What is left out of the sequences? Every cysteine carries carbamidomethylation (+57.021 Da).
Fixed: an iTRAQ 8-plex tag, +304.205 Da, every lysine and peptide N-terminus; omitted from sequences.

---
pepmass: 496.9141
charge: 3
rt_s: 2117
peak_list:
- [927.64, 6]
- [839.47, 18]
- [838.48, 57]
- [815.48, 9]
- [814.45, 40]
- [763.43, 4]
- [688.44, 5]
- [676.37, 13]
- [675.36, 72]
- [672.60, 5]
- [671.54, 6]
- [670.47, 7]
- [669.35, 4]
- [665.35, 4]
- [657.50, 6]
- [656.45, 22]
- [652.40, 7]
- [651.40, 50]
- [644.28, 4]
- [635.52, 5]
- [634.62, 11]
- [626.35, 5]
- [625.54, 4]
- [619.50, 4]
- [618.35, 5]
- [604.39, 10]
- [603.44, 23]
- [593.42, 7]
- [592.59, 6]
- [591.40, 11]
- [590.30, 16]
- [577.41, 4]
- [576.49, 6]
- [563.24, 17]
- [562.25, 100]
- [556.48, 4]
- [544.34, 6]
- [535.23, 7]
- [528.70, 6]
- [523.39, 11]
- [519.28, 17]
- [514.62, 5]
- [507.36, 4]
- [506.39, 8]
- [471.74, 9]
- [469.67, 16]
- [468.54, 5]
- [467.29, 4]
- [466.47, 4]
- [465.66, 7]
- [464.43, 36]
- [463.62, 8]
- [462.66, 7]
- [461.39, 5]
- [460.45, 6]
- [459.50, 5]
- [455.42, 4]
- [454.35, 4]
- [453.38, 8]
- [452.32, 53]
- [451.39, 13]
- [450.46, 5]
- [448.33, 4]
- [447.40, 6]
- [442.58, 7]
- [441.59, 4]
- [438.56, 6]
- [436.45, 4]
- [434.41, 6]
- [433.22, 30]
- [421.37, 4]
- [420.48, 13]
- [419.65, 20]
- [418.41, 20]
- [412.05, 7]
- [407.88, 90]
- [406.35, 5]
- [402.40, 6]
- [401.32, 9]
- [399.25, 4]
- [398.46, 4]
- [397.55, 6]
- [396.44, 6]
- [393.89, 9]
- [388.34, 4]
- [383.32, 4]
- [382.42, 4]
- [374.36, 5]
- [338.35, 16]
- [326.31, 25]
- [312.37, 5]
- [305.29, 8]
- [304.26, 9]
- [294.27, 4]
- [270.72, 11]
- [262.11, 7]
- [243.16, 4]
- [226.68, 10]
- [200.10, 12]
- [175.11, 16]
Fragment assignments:
* 175.11 = y1 +R
* 304.26 = y2 +E
* 433.22 = y3 +E
* 562.25 = y4 +E
* 675.36 = y5 +L
* 338.35 = y5^2+
* 838.48 = y6 +Y
* 419.65 = y6^2+
* 519.28 = y8^2+ +AQ
* 452.32 = b1 +M(ox)
* 523.39 = b2 +A
* 651.40 = b3 +Q
* 326.31 = b3^2+
* 814.45 = b4 +Y
* 407.88 = b4^2+
* 464.43 = b5^2+ +L
* 434.41 = y3 M+1
* 453.38 = b1 M+1
* 563.24 = y4 M+1
* 652.40 = b3 M+1
* 676.37 = y5 M+1
* 815.48 = b4 M+1
* 839.47 = y6 M+1
Interpretation: M(ox)AQYLEEER
Certainty: confident, 99%
Modified residues: oxidation on M1
Calculated mass: 1487.7233 Da
Precursor mass error: -1.9 ppm
Share of listed intensity explained: 57%
Cleavages seen: 8 of 8
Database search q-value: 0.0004
Precursor neutral mass: 1487.720 Da
Residues whose order the peaks leave open: none

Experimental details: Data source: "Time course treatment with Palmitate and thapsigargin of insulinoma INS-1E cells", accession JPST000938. Sample: Rattus rattus. Experimental condition: material: INS-1E insulinoma cells; strain: INS-1E. Proteins were digested with trypsin. Fragmentation was carried out by CID, with LTQ Orbitrap Velos as the instrument. Fragment masses are of low resolution, good to about 0.5 m/z.